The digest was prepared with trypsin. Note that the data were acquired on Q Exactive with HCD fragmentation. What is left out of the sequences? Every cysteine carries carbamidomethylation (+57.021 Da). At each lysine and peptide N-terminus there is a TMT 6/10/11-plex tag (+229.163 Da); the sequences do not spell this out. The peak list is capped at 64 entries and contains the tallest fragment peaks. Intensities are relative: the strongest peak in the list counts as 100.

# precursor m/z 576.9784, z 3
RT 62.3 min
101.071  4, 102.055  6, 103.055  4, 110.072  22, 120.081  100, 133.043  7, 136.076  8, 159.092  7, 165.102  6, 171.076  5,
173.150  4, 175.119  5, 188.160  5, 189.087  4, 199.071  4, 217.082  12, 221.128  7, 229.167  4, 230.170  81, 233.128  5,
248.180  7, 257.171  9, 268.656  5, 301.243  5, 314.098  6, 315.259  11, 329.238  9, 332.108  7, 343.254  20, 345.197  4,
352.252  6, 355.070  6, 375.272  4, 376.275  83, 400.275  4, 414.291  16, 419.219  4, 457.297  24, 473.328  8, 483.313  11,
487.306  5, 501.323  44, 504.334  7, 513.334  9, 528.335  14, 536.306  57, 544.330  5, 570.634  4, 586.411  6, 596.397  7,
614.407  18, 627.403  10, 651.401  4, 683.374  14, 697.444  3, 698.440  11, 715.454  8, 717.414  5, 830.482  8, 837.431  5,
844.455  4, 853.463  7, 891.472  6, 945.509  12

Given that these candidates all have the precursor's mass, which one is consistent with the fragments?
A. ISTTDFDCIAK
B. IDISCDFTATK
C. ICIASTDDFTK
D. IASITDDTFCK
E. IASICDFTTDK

Select D (IASITDDTFCK).

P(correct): 99%
Interpreted peaks:
- Imm-F, 120.081
- Imm-C(cam), 133.043
- int(TD-CO), 189.087
- int(TD-H2O), 199.071
- int(TD), 217.082
- intact tag, 230.170
- y2 2+, 268.656
- int(TDD-H2O), 314.098
- a1, 315.259
- int(TDD), 332.108
- b1, 343.254
- y1, 376.275
- b2, 414.291
- a3, 473.328
- b3-H2O, 483.313
- b3, 501.323
- y2, 536.306
- a4, 586.411
- b4-H2O, 596.397
- b4, 614.407
- y3, 683.374
- b5-H2O, 697.444
- b5, 715.454
- b6, 830.482
- b7, 945.509